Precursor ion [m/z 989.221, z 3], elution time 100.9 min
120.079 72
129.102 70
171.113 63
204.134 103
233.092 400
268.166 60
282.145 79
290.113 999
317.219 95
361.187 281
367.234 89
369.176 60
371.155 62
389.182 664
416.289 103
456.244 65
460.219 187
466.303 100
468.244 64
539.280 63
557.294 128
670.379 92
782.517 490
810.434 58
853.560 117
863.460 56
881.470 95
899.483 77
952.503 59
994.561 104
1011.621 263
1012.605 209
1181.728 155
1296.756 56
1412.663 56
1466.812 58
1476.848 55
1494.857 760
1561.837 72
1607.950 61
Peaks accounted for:
204.134  y2
317.219  y3
416.289  y4
782.517  y8
853.560  y9
1011.621  y11
1181.728  y13
1296.756  y14
1494.857  y16
1607.950  y17
233.092  b2
290.113  b3
389.182  b4
460.219  b5
129.102  y1-H2O
1476.848  y16-H2O
361.187  a4
171.113  internal VA
268.166  internal VAP
367.234  internal PGLV
371.155  internal PTDG
466.303  internal PGLVV
557.294  internal PTTSVA
120.079  imm(F)
Hits:
#1 [Formyl]-FGGVAPTTSVALGTALPTDGIGTAPGLVVIGK [40%]
Measured neutral mass: 2964.641 Da

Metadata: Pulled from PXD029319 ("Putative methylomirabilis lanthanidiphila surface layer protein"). Sample origin: Candidatus Methylomirabilis lanthanidiphila. Sample conditions: material: enriched S-layer patches from bioreactor enrichment culture; medium: nitrite mineral medium with methane; extract: S-layer enrichment (SDS boiling, ultracentrifugation). The peptides come from proteins digested with trypsin. The instrument used was Q Exactive.